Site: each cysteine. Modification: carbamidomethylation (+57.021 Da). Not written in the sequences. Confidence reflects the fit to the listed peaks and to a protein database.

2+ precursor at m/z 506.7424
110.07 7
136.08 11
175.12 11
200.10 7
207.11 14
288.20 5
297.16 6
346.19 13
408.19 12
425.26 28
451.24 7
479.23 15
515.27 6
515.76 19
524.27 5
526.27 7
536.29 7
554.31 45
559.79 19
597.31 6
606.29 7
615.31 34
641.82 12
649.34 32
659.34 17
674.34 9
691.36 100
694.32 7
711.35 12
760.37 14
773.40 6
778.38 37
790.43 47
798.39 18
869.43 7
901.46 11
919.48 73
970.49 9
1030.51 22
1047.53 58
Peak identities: y3+ 408.19 | y4+ 479.23 | y6+ 649.34 | y7+ 778.38 | y7-H2O+ 760.37 | a2+ 207.11 | Y immonium 136.08
Plausible peptides: {"AYEGLACTK": "99%"}
PTMs: only the fixed ones | Calculated monoisotopic mass: 1011.4695 Da | Precursor mass error: +0.7 ppm | Bond coverage: 4 of 8 | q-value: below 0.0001 | Observed mass: 1011.470 Da | Order not shown by the fragments: A1-Y2, G4-L5, C7-K9

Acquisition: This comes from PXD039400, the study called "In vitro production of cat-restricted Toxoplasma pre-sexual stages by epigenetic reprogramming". Species listed for the study: Homo sapiens and Toxoplasma gondii RH. Experimental condition: strain: RH AP2XII-1 mAID / AP2XI-2 mAID; material: infected human foreskin fibroblast cells; genotype: AP2XII-1 and AP2XI-2 conditional double knockdown (auxin-inducible degron); treatment: indole-3-acetic acid (AP2 depletion); time: 48 h; medium: DMEM with 10% fetal bovine serum. The proteins had been digested by trypsin. The instrument in this experiment was Q Exactive HF.